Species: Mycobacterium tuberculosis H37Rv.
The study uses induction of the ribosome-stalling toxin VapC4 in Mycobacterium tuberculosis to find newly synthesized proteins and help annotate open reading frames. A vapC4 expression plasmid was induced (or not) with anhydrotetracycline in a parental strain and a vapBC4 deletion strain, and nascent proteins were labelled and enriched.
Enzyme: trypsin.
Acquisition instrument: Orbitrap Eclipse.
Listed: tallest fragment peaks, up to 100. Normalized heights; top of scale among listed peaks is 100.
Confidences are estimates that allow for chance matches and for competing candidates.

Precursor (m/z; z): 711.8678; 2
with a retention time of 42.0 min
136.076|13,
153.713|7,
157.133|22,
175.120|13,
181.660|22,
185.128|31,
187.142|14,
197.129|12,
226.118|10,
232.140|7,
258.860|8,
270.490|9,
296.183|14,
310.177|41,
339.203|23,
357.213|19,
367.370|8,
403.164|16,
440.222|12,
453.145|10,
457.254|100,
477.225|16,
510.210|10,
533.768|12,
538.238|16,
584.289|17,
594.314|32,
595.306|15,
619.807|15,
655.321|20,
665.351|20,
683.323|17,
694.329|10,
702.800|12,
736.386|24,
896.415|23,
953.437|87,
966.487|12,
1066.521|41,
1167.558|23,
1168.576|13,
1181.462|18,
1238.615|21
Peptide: IAATLGC[+57.0215]AAHPQGR - 99%
Chemical formula: C59H99N21O18S
Calculated monoisotopic mass: 1421.7198 Da
Precursor error: +0.9 ppm
Explained intensity: 68%
Bond coverage: 12 of 13
Protein match: Protein RecA (recA, P9WHJ3)
Position in protein: 401-414
Protein's organism: Mycobacterium tuberculosis
Observed mass: 1421.721 Da
Order not fixed by the main ion series: P11-Q12
Assigned peaks: y4 = 457.254; y9 = 953.437; y10 = 1066.521; y5 = 594.314; b2 = 185.128; y7 = 736.386; y11 = 1167.558; y8 = 896.415; b4-H2O = 339.203; a2 = 157.133; y12 = 1238.615; y6 = 665.351; y13^2 = 655.321; b4 = 357.213; y11^2 = 584.289; y9^2 = 477.225; y12^2 = 619.807; y1 = 175.120; y10^2 = 533.768; b10 = 966.487; y4-NH3 = 440.222; int. PQ = 226.118; y2 = 232.140